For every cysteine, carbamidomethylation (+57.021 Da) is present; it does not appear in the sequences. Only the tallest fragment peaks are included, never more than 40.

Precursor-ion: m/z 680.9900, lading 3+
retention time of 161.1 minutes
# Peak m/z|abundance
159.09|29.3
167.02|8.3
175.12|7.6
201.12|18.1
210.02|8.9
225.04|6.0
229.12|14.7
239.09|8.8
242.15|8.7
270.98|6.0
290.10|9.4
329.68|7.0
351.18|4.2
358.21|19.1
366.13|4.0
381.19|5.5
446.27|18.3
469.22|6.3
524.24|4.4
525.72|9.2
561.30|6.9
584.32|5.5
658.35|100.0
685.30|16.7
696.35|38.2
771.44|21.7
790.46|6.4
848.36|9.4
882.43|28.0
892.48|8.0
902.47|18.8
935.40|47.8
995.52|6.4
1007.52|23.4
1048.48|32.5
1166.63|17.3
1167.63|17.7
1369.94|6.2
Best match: VEYSDEMLTAMLPDIASR, probability 0.90
Elemental formula: C87H141N21O31S2
Bond coverage: 7 of 17
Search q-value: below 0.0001
Protein's organism: Caenorhabditis elegans
Precursor neutral mass: 2039.948 Da
Order not fixed by the main ion series: V1-E2, Y3-A10, I15-S17
Peak assignments: 175.12: y1 | 201.12: a2 | 229.12: b2 | 329.68: y6++ | 366.13: YSD internal | 446.27: y4 | 561.30: y5 | 658.35: y6 | 771.44: y7 | 902.47: y8
Probably co-isolated: HFPSINWLISYSEYMR (3+), giving 469.22: y3 | 685.30: y5 | 696.35: b6 | 848.36: y6 | 935.40: y7

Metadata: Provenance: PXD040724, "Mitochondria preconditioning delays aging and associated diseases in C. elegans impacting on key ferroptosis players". Sampled organism(s): Caenorhabditis elegans. Experimental condition: material: whole worms; extract: tryptic digest of worm lysate. Proteins were proteolysed with trypsin. Tandem mass spectra were obtained on Q Exactive.